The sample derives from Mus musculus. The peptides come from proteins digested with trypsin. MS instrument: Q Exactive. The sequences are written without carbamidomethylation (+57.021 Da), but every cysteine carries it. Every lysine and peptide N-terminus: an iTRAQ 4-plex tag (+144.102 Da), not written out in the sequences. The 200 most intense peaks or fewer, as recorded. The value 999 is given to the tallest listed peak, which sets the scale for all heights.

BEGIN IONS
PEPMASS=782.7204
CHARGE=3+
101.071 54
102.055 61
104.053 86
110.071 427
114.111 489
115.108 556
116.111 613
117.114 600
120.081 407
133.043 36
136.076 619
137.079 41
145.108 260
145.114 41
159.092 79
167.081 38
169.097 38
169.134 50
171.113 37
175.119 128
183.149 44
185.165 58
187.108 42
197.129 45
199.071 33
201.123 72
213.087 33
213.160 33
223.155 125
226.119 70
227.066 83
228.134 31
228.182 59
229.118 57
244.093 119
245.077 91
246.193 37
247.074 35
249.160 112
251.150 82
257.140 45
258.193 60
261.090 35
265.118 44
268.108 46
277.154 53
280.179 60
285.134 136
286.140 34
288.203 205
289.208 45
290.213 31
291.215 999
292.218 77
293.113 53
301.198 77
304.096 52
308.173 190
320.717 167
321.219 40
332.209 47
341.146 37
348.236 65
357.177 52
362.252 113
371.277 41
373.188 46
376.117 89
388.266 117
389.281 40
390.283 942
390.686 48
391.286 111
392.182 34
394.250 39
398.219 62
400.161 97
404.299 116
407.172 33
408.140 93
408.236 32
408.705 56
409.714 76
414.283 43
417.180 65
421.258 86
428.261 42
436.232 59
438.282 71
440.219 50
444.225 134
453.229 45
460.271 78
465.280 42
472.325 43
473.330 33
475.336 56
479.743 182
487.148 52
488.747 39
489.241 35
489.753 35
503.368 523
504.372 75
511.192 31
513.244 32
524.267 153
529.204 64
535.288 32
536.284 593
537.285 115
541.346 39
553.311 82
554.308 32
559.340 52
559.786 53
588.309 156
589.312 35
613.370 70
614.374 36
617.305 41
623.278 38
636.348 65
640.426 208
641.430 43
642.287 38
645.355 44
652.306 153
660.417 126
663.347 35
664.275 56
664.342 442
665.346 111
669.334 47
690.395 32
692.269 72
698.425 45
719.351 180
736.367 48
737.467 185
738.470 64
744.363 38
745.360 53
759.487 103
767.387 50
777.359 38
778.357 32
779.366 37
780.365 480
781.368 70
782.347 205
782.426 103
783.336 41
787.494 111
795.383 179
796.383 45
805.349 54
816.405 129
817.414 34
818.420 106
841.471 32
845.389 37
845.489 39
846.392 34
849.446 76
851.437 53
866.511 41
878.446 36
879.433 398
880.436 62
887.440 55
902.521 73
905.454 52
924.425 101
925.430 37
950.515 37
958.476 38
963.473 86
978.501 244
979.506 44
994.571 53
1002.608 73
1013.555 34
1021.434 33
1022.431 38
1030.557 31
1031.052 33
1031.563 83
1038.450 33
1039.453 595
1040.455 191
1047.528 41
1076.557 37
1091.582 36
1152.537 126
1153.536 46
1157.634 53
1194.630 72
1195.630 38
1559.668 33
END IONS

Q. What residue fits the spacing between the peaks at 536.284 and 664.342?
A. The peaks are 128.058 apart, matching glutamine (Q) with residue mass 128.059.

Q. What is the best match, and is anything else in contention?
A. YLDQMEDLYEDFHIVK 0.99

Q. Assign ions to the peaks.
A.
- y1, 291.215
- y2, 390.283
- immonium Y, 136.076
- tag reporter, 116.111
- tag reporter, 117.114
- b7, 1039.453
- b3, 536.284
- tag reporter, 115.108
- y3, 503.368
- tag reporter, 114.111
- b4, 664.342
- immonium H, 110.071
- immonium F, 120.081
- cleaved tag, 145.108
- y4, 640.426
- b7 isotope, 1040.455
- b1, 308.173
- b5, 795.383
- y4^2+, 320.717
- internal FH, 285.134
- b8, 1152.537
- internal HI-CO, 223.155
- internal DQ, 244.093
- b3 isotope, 537.285
- internal LY-CO, 249.160
- y5, 787.494
- b4 isotope, 665.346
- y2 isotope, 391.286
- b6, 924.425
- internal DFH, 400.161
- internal YED, 408.140
- internal ED, 245.077
- internal MED, 376.117
- immonium M, 104.053
- b2, 421.258
- internal ED-H2O, 227.066
- y7, 1031.563
- internal HI, 251.150
- y1 isotope, 292.218
- y3 isotope, 504.372
- y6, 902.521
- y8, 1194.630
- internal LD-CO, 201.123
- a4, 636.348
- internal EDFH, 529.204
- internal FHI, 398.219
- immonium E, 102.055
- a1, 280.179
- internal IV-CO, 185.165
- internal LD, 229.118
- immonium Q, 101.071
- internal LY, 277.154
- internal YE, 293.113
- internal LDQ, 357.177
- y11-H2O^2+, 767.387
- b8 isotope, 1153.536
- b5 isotope, 796.383
- internal FH-CO, 257.140
- y9-H2O^2+, 645.355
- internal YE-CO, 265.118
- y4 isotope, 641.430
- immonium Y isotope, 137.079
- y4^2+ isotope, 321.219
- y5^2+, 394.250
- b7-NH3, 1022.431
- y8 isotope, 1195.630
- b6 isotope, 925.430
- internal ME, 261.090
- internal DLY, 392.182
- y7-H2O, 1013.555
- internal FH isotope, 286.140
- internal IV, 213.160
- b7-H2O, 1021.434
- b11, 1559.668
- internal DFHI, 513.244

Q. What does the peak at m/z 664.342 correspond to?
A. m/z 664.342 = b4; the first 4 residues (YLDQ), charge 1+.

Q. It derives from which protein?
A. ATPase GET3 (Get3, O54984), residues 302 to 317.

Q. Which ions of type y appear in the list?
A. y1, y2, y3, y4, y5, y6, y7 and y8.

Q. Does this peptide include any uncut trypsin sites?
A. No missed sites.